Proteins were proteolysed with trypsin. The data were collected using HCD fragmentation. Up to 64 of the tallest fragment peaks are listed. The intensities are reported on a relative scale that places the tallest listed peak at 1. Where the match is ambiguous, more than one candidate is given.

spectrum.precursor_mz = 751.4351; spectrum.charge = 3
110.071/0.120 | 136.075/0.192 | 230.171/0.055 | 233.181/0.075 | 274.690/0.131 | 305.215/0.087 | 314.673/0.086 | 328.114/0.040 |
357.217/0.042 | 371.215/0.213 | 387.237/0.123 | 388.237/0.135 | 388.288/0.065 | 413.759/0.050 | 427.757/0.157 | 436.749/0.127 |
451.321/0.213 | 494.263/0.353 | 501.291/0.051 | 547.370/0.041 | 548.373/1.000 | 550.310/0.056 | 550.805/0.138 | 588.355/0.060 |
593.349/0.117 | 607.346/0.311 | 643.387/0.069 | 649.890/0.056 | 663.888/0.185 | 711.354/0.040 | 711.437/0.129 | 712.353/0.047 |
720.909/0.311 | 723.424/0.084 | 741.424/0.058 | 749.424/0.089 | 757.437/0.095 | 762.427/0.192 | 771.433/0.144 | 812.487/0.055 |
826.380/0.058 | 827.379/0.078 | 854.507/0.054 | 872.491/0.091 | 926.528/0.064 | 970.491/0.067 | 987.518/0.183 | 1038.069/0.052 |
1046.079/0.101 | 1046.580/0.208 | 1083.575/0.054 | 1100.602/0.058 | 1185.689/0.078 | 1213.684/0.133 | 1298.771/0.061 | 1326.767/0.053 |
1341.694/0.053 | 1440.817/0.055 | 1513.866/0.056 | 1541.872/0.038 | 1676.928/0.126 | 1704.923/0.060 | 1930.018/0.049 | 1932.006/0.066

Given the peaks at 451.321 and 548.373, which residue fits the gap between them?
Between the peaks lies a gap of 97.052, matching proline (P), for which the residue mass is 97.053.

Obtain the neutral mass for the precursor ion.
2251.283 Da. Working: subtract the proton mass 1.00728 from the m/z, then multiply by 3.

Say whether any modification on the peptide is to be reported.
Yes. Reportable: a TMTpro tag on the N-terminus and a TMTpro tag on K14.

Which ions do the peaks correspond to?
y1 at 451.32; y2 at 548.37; y2 2+ at 274.69; y3 at 711.44; y4 at 812.49; y5 at 926.53; b5 at 872.49; b5 2+ at 436.75; b6 at 987.52; b6 2+ at 494.26; b7 at 1100.60; b7 2+ at 550.81; b8 at 1213.68; b8 2+ at 607.35; b9 at 1326.77; b9 2+ at 663.89; b10 at 1440.82; b10 2+ at 720.91; b11 at 1541.87; b11 2+ at 771.43; b12 at 1704.92; b3-NH3 at 643.39; b6-NH3 at 970.49; b7-NH3 at 1083.58; b11-H2O 2+ at 762.43; a8 at 1185.69; a9 at 1298.77; a11 at 1513.87; a12 at 1676.93; internal PDD at 328.11; Imm-Y at 136.08; tag ion at 305.22

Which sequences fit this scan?
(tmtpro)-QARPDDLLINTYPK(tmtpro) 0.99

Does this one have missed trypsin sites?
Missed sites: 0.

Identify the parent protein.
Sulfotransferase 1A3 (SULT1A3, P0DMM9), residues 35 to 48.

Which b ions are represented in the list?
b5, b6, b7, b8, b9, b10, b11 and b12.

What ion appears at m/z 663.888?
m/z 663.888 is identified as b9 2+, representing the first 9 residues (QARPDDLLI), charge 2+.